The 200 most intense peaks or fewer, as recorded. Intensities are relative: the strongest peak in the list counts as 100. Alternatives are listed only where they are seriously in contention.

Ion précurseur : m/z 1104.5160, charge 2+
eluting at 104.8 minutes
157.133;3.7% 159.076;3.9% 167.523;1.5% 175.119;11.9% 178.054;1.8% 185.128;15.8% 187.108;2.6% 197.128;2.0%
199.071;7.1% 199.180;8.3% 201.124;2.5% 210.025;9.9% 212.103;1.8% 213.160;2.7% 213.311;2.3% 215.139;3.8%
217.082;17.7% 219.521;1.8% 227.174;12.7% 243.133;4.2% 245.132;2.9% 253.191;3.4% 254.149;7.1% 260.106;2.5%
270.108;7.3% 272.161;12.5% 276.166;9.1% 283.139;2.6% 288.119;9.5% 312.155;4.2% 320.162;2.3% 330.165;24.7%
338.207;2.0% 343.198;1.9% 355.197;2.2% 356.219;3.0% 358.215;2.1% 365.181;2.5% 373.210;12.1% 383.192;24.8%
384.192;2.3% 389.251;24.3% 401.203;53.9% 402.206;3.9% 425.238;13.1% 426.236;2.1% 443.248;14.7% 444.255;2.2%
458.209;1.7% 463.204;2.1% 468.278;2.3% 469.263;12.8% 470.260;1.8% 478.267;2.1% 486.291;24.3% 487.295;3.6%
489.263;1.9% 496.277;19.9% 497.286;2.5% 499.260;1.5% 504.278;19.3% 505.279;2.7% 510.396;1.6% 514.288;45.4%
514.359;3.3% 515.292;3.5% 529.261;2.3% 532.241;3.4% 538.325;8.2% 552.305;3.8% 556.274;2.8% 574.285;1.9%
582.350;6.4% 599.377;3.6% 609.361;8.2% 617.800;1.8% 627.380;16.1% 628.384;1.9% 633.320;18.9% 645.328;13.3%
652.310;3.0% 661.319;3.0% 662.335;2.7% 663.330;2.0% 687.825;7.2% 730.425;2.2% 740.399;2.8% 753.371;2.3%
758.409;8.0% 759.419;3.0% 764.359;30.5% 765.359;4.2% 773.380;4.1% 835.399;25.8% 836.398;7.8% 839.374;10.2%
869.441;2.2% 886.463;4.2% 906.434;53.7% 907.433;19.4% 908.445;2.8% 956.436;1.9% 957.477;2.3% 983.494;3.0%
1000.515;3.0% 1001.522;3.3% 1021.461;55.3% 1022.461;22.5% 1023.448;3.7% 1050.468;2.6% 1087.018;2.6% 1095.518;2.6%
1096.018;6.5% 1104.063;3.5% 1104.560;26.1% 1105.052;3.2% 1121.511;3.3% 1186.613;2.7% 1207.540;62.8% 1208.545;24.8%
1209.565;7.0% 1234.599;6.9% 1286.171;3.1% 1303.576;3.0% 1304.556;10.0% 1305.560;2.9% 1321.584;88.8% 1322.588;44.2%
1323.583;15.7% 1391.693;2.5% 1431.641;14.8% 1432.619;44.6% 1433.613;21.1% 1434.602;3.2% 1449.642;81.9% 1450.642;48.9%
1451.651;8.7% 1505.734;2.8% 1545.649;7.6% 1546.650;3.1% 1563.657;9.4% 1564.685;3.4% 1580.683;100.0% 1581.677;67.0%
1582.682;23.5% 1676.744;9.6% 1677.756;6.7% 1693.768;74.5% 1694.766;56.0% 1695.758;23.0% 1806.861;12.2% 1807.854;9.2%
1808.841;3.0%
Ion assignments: 1580.683 y13, 1321.584 y11, 1449.642 y12, 1693.768 y14, 1581.677 y13 M+1, 1207.540 y10, 1694.766 y14 M+1, 1021.461 y9, 401.203 b4, 906.434 y8, 1450.642 y12 M+1, 514.288 b5, 1432.619 y12-17, 1322.588 y11 M+1, 764.359 y6, 835.399 y7, 383.192 b4-18, 1208.545 y10 M+1, 330.165 internal SEI, 389.251 y3, 486.291 a5, 1582.682 y13 M+2, 1695.758 y14 M+2, 1022.461 y9 M+1, 1433.613 y12-17 M+1, 496.277 b5-18, 907.433 y8 M+1, 504.278 y4, 633.320 y5, 217.082 internal SE, 185.128 b2, 1323.583 y11 M+2, 1431.641 y12-18, 443.248 internal SEIL, 227.174 internal IL, 272.161 b3, 1806.861 y15, 373.210 a4, 175.119 y1, 1304.556 y11-17, 1676.744 y14-17, 288.119 internal ASE, 1563.657 y13-17, 1807.854 y15 M+1, 276.166 y2, 1451.651 y12 M+2, 199.180 internal IL-28, 609.361 b6-18, 758.409 b7, 836.398 y7 M+1, 270.108 internal ASE-18, 199.071 internal SE-18, 254.149 b3-18, 1677.756 y14-17 M+1, 1096.018 p-17(2+) M+1, 312.155 internal SEI-18, 765.359 y6 M+1, 243.133 internal EI, 886.463 b8, 402.206 b4 M+1, 159.076 internal AS, 215.139 internal LT, 157.133 a2, 487.295 a5 M+1, 515.292 b5 M+1, 1001.522 b9 M+1, 983.494 b9-17, 1303.576 y11-18, 356.219 internal EIL, 1000.515 b9, 759.419 b7 M+1, 245.132 internal LM, 1305.560 y11-17 M+1, 740.399 b7-18, 505.279 y4 M+1, 1095.518 p-17(2+), 260.106 internal MQ, 384.192 b4-18 M+1, 444.255 internal SEIL M+1, 869.441 b8-17, 358.215 internal ILM, 197.128 internal LT-18, 338.207 internal EIL-18
Putative IDs:
#1 LASEILMQNWDAAMEDLTR as its M+1 isotope, good
Modified residues: none; Backbone bonds with an ion: 17 of 18; From protein: Eukaryotic translation initiation factor 3 subunit E (EIF3E, P60228); Observed mass: 2207.017 Da (M+1 peak)

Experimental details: Taxon: Homo sapiens. Conditions of this sample: material: lung tissue; clinical group: adjacent non-malignant lung tissue; method: nanoLC-MS/MS, Q Exactive Plus, data-dependent, label-free. The digesting enzyme was trypsin. Which fragmentation method? HCD.